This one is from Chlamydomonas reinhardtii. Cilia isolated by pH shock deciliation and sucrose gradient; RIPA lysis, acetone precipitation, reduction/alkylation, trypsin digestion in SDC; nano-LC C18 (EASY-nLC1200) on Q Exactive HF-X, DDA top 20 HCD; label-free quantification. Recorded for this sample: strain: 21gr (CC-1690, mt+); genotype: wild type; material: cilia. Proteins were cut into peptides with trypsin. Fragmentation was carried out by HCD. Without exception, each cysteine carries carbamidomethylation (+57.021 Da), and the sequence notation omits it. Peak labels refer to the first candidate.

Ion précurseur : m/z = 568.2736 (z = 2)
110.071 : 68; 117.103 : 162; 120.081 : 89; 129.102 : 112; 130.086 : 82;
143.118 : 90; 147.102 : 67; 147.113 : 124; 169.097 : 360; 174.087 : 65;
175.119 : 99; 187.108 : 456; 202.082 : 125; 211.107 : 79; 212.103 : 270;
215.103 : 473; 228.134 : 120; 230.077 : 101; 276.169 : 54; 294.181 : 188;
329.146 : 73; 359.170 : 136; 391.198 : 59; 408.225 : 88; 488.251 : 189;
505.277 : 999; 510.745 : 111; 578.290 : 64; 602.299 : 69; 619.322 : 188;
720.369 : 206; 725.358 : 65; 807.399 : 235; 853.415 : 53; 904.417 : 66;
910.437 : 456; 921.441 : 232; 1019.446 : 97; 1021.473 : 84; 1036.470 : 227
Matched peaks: {"y1": 147.113, "y2": 294.181, "y3": 408.225, "y4": 505.277, "y5": 619.322, "y6": 720.369, "y7": 807.399, "y8": 921.441, "y9": 1036.470, "b2": 215.103, "b3": 329.146, "y1-H2O": 129.102, "y1-NH3": 130.086, "y2-H2O": 276.169, "y3-NH3": 391.198, "y4-NH3": 488.251, "y5-NH3": 602.299, "y8-NH3": 904.417, "y9-NH3": 1019.446, "a2": 187.108, "internal-NS-CO": 174.087, "internal-NS": 202.082, "internal-NP": 212.103, "internal-DN": 230.077, "internal-PNF": 359.170, "imm. F": 120.081}
Interpretation: VDNSTNPNFK
Confidence in the match: 0.99
Other contenders: none
PTMs: none
Formula: C48H74N14O18
Calculated monoisotopic mass: 1134.5306 Da
Precursor error: +1.8 ppm
Bonds covered: 9 of 9
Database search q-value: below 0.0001
Protein match: Uncharacterized protein (CHLRE_11g467582v5, A0A2K3D7C7)
Position in protein: 14-23
Neutral mass: 1134.533 Da